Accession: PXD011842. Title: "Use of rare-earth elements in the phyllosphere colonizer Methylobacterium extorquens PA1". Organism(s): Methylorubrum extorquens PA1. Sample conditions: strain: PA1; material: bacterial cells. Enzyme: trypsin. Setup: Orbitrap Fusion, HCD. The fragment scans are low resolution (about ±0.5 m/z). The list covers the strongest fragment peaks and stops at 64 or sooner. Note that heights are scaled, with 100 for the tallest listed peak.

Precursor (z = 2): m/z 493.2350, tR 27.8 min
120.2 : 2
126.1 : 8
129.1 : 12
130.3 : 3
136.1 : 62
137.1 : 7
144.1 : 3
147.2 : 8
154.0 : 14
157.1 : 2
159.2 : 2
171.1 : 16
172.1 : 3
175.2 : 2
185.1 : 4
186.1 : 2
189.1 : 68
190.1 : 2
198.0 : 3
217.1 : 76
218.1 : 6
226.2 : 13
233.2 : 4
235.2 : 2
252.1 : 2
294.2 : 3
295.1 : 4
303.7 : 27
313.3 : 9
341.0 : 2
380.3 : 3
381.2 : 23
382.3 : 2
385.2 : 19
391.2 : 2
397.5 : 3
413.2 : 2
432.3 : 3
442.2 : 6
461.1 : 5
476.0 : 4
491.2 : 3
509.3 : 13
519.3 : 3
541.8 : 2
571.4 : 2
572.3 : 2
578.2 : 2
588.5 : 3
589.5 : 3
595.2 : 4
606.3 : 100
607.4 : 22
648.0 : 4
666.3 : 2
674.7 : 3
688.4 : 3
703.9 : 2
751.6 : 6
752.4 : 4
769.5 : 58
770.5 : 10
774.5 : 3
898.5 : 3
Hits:
#1 SEYPQSFK 0.99
Modified residues: none
Calculated monoisotopic mass: 984.4553 Da
Matched intensity: 73%
Cleavages seen: 7 of 7
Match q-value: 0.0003
Peak annotations: y1 at 147.2, y2 at 294.2, y3 at 381.2, y4 at 509.3, y5 at 606.3, y5^2+ at 303.7, y6 at 769.5, y6^2+ at 385.2, y7 at 898.5, b2 at 217.1, y1-18 at 129.1, y4-18 at 491.2, a2 at 189.1, immonium F at 120.2, immonium Y at 136.1, y3 13C at 382.3, y5 13C at 607.4, y6 13C at 770.5